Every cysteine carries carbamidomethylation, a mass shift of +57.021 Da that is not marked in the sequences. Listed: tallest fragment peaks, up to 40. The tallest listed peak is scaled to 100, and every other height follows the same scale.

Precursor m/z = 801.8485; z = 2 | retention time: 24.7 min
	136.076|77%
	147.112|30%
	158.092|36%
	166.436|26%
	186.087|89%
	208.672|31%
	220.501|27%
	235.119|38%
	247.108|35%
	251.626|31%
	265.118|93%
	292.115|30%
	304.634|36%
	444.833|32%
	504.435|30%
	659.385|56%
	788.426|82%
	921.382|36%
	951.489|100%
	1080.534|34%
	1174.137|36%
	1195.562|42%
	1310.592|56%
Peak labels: 136.076 is immonium Y | 147.112 is y1+ | 265.118 is a2+ | 659.385 is y5+ | 788.426 is y6+ | 951.489 is y7+ | 1080.534 is y8+ | 1195.562 is y9+ | 1310.592 is y10+
Peptide: EYDDEYENEIRK
Confidence: 0.99
Modified residues: none
Theoretical neutral mass: 1601.6845 Da
Cleavages seen: 7 of 11
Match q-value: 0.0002
Source protein: Arginase/agmatinase/formiminoglutamase (Fjoh_4687, A5FAT5)
Species: Flavobacterium johnsoniae
Order not fixed by the main ion series: E1-Y2, N8-R11

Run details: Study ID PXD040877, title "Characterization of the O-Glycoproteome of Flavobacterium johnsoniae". The sample derives from Flavobacterium johnsoniae UW101. Sample details: strain: UW101; extract: SDS-PAGE gel bands, trypsin digest. The proteins were cleaved with trypsin. Which instrument? Orbitrap Fusion Lumos.